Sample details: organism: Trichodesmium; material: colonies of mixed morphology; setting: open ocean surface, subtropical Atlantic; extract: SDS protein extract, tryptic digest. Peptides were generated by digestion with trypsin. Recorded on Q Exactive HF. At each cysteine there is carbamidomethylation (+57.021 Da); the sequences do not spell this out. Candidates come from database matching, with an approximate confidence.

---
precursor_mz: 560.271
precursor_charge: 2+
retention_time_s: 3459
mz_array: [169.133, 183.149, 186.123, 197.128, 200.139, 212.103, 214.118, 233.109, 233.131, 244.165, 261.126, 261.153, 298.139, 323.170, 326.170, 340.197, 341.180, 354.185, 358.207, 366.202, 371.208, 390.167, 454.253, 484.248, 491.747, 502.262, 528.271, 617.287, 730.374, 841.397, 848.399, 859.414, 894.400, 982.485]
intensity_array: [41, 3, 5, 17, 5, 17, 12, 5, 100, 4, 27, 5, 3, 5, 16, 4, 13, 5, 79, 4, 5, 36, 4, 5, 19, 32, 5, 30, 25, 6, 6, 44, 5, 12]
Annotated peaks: y2 (261.153), y3 (358.207), y5 (502.262), y6 (617.287), y7 (730.374), y8 (859.414), b2 (261.126), b3 (390.167), y3-H2O (340.197), y3-NH3 (341.180), y5-H2O (484.248), y8-H2O (841.397), b2-CH4SO (197.128), b3-CH4SO (326.170), a2 (233.131), parent-CH4SO^2+ (528.271), int. PN (212.103)
What it could be:
  M(+15.99)IEIDGSPNK (99%)
Modified residues: oxidation on M1
Elemental formula: C46H78N12O18S
Bond coverage: 6 of 9
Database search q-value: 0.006